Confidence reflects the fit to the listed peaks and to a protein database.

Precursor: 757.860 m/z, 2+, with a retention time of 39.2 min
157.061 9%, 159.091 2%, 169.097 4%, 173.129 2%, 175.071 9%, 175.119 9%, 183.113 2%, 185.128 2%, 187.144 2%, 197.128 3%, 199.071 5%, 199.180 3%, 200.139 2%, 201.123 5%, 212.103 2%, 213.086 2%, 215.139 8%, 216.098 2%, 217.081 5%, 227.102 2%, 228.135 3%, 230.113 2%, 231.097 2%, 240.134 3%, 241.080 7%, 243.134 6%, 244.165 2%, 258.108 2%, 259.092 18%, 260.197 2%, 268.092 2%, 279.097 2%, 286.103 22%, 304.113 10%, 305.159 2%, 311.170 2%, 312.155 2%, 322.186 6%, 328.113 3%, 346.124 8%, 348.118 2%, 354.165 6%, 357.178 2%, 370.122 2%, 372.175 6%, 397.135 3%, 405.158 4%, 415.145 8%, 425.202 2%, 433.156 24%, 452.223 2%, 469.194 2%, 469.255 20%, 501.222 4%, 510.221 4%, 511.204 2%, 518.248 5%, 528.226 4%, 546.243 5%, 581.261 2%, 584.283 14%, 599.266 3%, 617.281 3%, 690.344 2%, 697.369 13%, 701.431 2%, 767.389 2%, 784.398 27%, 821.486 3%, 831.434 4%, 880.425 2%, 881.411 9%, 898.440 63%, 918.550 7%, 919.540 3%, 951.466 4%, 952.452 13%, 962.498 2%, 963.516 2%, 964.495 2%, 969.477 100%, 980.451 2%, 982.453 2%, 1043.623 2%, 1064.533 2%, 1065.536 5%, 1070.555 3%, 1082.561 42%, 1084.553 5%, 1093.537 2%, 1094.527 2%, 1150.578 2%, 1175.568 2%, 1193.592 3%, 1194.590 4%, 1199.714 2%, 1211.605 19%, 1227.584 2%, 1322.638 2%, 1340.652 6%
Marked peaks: 175.119 = y1 +R, 322.186 = y2 +F, 469.255 = y3 +F, 584.283 = y4 +D, 697.369 = y5 +L, 784.398 = y6 +S, 898.440 = y7 +N, 969.477 = y8 +A, 1082.561 = y9 +L, 1211.605 = y10 +E, 1340.652 = y11 +E, 175.071 = b2 +SS, 304.113 = b3 +E, 433.156 = b4 +E, 546.243 = b5 +L, 617.281 = b6 +A, 305.159 = y2-NH3, 880.425 = y7-H2O, 881.411 = y7-NH3, 951.466 = y8-H2O, 952.452 = y8-NH3, 1065.536 = y9-NH3, 1193.592 = y10-H2O, 1322.638 = y11-H2O, 157.061 = b2-H2O, 286.103 = b3-H2O, 415.145 = b4-H2O, 528.226 = b5-H2O, 599.266 = b6-H2O, 405.158 = a4, 518.248 = a5, 173.129 = int. SL-CO, 183.113 = int. SL-H2O, 185.128 = int. LA, 199.071 = int. SE-H2O, 201.123 = int. SL, 215.139 = int. EL-CO, 217.081 = int. SE, 231.097 = int. EE-CO, 241.080 = int. EE-H2O, 243.134 = int. EL, 259.092 = int. EE, 328.113 = int. SEE-H2O, 346.124 = int. SEE, 354.165 = int. EEL-H2O, 372.175 = int. EEL
Proposed peptide: SSEELANSLDFFR, probability 99%
Modified residues: none
Calculated monoisotopic mass: 1513.7049 Da
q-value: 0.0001
Measured neutral mass: 1513.705 Da
Stretches of unproven order: none

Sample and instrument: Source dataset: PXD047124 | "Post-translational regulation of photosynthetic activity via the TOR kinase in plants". The material is from Nicotiana benthamiana. Sample conditions: material: leaf; treatment: biotin labelling; extract: streptavidin enrichment of biotinylated proteins. Proteolysis: trypsin. Instrument: Q Exactive (fragmentation by HCD).